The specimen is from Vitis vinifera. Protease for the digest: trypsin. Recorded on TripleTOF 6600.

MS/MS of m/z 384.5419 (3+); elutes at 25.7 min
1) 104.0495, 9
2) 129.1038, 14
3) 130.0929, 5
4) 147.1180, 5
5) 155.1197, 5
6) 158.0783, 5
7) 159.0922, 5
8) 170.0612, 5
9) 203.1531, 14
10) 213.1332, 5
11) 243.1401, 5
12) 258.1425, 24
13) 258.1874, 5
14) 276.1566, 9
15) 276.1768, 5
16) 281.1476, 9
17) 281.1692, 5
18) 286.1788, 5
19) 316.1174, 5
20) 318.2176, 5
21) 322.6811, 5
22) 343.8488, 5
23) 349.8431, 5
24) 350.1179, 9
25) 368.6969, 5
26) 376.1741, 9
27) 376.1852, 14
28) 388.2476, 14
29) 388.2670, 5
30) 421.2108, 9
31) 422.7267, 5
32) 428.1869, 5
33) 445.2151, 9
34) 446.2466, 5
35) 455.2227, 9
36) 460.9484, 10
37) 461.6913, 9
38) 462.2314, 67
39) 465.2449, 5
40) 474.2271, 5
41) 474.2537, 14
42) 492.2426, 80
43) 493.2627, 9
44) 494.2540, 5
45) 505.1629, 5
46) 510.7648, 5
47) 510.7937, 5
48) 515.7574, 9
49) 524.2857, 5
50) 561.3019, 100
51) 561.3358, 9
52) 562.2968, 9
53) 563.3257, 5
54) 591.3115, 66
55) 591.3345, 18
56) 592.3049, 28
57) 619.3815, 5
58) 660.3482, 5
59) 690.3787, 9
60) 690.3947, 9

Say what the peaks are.
y4 561.30, b4 492.24, y3 462.23, b5 591.31, b5 isotope 592.30, y2-H2O 258.14, y1-H2O 129.10, y2 276.16, y4++ 281.15, b3 421.21, y3-NH3 445.22, y4 isotope 562.30, b6 690.38, y1 147.12, Imm-W 159.09, b4-H2O 474.23, b8-H2O++ 494.25, y5 660.35

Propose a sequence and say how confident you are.
1. KYEAVVWEK - 0.99

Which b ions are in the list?
b3, b4, b5 and b6.

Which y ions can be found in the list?
y1, y2, y3, y4 and y5.

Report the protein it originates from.
Retrovirus-related Pol polyprotein from transposon RE2 (RE2_874, A0A438D482), residues 124 to 132; number of other genes with the same peptide: 5.

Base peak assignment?
The ion at m/z 561.3019 is y4, corresponding to the last 4 residues (VWEK), charge 1+.